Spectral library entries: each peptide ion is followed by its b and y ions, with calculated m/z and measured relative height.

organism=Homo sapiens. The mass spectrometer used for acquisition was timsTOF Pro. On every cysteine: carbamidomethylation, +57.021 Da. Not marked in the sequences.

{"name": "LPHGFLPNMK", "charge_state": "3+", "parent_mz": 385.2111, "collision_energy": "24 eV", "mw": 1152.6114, "ms2": [[245.128, 12, "y4(2+)"], [405.224, 54, "b4"], [489.249, 72, "y4"], [552.293, 13, "b5"], [602.333, 82, "y5"], [665.377, 91, "b6"], [749.401, 100, "y6"], [806.423, 89, "y7"]]}

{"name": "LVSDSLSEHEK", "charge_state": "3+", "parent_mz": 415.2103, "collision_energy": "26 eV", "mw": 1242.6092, "ms2": [[413.214, 65, "y3"], [415.206, 76, "y7(2+)"], [542.257, 100, "y4"], [629.289, 56, "y5"], [742.373, 33, "y6"], [829.405, 68, "y7"], [944.432, 56, "y8"]]}

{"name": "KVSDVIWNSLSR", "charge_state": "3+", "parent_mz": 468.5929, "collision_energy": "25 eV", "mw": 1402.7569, "ms2": [[315.203, 30, "b3"], [375.235, 26, "y3"], [414.734, 30, "b7(2+)"], [430.230, 20, "b4"], [462.267, 51, "y4"], [529.298, 34, "b5"], [576.310, 100, "y5"], [642.382, 34, "b6"], [762.389, 20, "y6"], [828.461, 26, "b7"]]}

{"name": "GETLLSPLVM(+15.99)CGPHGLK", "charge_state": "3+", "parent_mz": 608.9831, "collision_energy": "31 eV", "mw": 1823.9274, "ms2": [[288.119, 57, "b3"], [304.679, 67, "y6(2+)"], [317.218, 39, "y3"], [384.695, 68, "y7(2+)"], [454.277, 32, "y4"], [458.212, 54, "y8(2+)"], [507.747, 39, "y9(2+)"], [514.287, 44, "b5"], [551.330, 72, "y5"], [564.289, 40, "y10(2+)"], [601.319, 41, "b6"], [608.352, 48, "y6"], [612.815, 100, "y11(2+)"], [656.331, 49, "y12(2+)"], [712.873, 26, "y13(2+)"], [768.382, 42, "y7"], [769.415, 39, "y14(2+)"], [915.418, 27, "y8"], [1014.486, 28, "y9"], [1057.560, 31, "b10"], [1127.570, 50, "y10"]]}

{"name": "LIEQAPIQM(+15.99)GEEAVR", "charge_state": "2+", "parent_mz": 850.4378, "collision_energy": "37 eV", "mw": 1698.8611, "ms2": [[474.267, 81, "y4"], [484.277, 100, "b4"], [555.314, 81, "b5"], [765.451, 86, "b7"], [893.509, 75, "b8"], [935.425, 56, "y8"], [1145.562, 75, "y10"], [1344.658, 53, "y12"], [1473.700, 9, "y13"]]}

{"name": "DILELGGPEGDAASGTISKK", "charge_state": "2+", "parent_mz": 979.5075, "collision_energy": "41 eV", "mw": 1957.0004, "ms2": [[229.118, 88, "b2"], [342.202, 92, "b3"], [471.245, 55, "b4"], [576.372, 31, "y5"], [584.329, 75, "b5"], [633.393, 42, "y6"], [641.350, 57, "b6"], [698.372, 9, "b7"], [720.425, 48, "y7"], [862.499, 34, "y9"], [977.526, 52, "y10"], [981.489, 93, "b10"], [1034.548, 61, "y11"], [1260.643, 62, "y13"], [1374.686, 100, "y15"]]}

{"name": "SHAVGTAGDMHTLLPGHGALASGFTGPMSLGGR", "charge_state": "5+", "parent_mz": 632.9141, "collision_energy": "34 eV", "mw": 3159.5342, "ms2": [[225.098, 20, "b2"], [232.140, 23, "y2"], [289.162, 34, "y3"], [296.135, 100, "b3"], [359.189, 36, "y7(2+)"], [387.700, 46, "y8(2+)"], [395.204, 4, "b4"], [402.246, 45, "y4"], [452.225, 19, "b5"], [489.278, 69, "y5"], [532.733, 25, "b11(2+)"], [553.273, 27, "b6"], [583.256, 35, "b12(2+)"], [620.318, 60, "y6"], [624.310, 37, "b7"], [696.340, 19, "b14(2+)"], [717.371, 45, "y7"], [744.867, 31, "b15(2+)"], [773.378, 17, "b16(2+)"], [774.393, 21, "y8"], [796.358, 22, "b9"], [841.907, 25, "b17(2+)"], [875.440, 9, "y9"], [885.441, 51, "y19(2+)"], [905.936, 38, "b19(2+)"], [997.997, 23, "b21(2+)"]]}

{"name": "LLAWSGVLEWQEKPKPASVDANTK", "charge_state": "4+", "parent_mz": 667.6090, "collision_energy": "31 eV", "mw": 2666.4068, "ms2": [[227.175, 70, "b2"], [298.213, 57, "b3"], [362.203, 56, "y3"], [433.241, 100, "y4"], [484.292, 58, "b4"], [548.267, 35, "y5"], [628.345, 89, "b6"], [647.336, 21, "y6"], [692.875, 48, "y13(2+)"], [727.414, 30, "b7"], [734.368, 36, "y7"], [756.904, 30, "y14(2+)"], [805.405, 17, "y8"], [849.944, 53, "y15(2+)"], [902.458, 39, "y9"], [914.465, 40, "y16(2+)"], [971.007, 53, "y17(2+)"], [1020.542, 33, "y18(2+)"], [1049.052, 35, "y19(2+)"], [1092.568, 67, "y20(2+)"]]}

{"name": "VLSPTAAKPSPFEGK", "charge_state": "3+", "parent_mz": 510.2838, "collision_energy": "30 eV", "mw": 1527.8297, "ms2": [[333.177, 41, "y3"], [381.195, 69, "y7(2+)"], [445.243, 35, "y8(2+)"], [566.803, 76, "y11(2+)"], [577.298, 53, "y5"], [615.330, 45, "y12(2+)"], [658.846, 57, "y13(2+)"], [664.330, 36, "y6"], [715.388, 100, "y14(2+)"], [761.383, 78, "y7"], [889.478, 85, "y8"], [1031.552, 41, "y10"]]}

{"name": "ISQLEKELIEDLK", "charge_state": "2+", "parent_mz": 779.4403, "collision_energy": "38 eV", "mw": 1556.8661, "ms2": [[260.197, 60, "y2"], [329.182, 52, "b3"], [617.350, 15, "y5"], [699.404, 49, "b6"], [828.446, 100, "b7"], [859.477, 61, "y7"], [987.572, 69, "y8"]]}

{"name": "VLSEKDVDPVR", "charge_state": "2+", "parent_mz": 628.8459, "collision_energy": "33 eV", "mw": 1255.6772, "ms2": [[213.160, 32, "b2"], [300.192, 29, "b3"], [371.240, 100, "y3"], [429.234, 20, "b4"], [486.267, 29, "y4"], [557.329, 31, "b5"], [585.336, 27, "y5"], [672.356, 20, "b6"], [700.362, 91, "y6"], [771.425, 29, "b7"], [828.457, 22, "y7"], [886.452, 35, "b8"], [957.500, 26, "y8"], [983.504, 32, "b9"], [1044.532, 85, "y9"], [1082.573, 26, "b10"]]}